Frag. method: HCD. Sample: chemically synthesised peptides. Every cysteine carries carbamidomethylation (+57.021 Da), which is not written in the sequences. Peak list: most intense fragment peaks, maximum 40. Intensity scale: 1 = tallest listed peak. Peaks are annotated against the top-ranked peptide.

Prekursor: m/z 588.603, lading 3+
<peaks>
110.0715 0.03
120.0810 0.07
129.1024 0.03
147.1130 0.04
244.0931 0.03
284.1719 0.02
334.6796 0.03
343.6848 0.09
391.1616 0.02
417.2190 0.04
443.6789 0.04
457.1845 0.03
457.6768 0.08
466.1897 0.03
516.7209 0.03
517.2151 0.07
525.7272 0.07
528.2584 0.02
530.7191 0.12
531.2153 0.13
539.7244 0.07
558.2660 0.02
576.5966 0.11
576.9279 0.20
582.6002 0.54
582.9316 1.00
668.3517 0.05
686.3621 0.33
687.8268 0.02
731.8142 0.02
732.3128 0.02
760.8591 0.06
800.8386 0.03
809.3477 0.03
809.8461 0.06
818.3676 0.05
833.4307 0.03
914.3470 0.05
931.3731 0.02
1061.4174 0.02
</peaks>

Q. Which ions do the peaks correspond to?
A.
m/z 147.1130: y1
m/z 284.1719: y2
m/z 686.3621: y6
m/z 343.6848: y6 2+
m/z 833.4307: y7
m/z 417.2190: y7 2+
m/z 760.8591: y12 2+
m/z 818.3676: y13 2+
m/z 244.0931: b2
m/z 391.1616: b3
m/z 931.3731: b7
m/z 466.1897: b7 2+
m/z 539.7244: b8 2+
m/z 809.3477: b13 2+
m/z 129.1024: y1-H2O
m/z 914.3470: b7-NH3
m/z 457.1845: b7-H2O 2+
m/z 457.6768: b7-NH3 2+
m/z 1061.4174: b8-NH3
m/z 530.7191: b8-H2O 2+
m/z 531.2153: b8-NH3 2+
m/z 731.8142: b12-H2O 2+
m/z 732.3128: b12-NH3 2+
m/z 800.8386: b13-NH3 2+
m/z 582.6002: p-H2O 3+
m/z 582.9316: p-NH3 3+
m/z 528.2584: int(KDHF)
m/z 110.0715: H immonium
m/z 120.0810: F immonium

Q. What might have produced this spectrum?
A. {"QDFCKDHFPYAAHK": 0.99}

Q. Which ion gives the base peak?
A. The signal at m/z 582.9316 is annotated p-NH3 3+: the whole peptide after loss of ammonia.

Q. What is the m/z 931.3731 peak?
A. The identity of the m/z 931.3731 peak is b7: the first 7 residues (QDFCKDH), charge 1+.

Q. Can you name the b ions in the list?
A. b2, b3, b7, b8 and b13.

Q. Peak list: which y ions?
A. y1, y2, y6, y7, y12 and y13.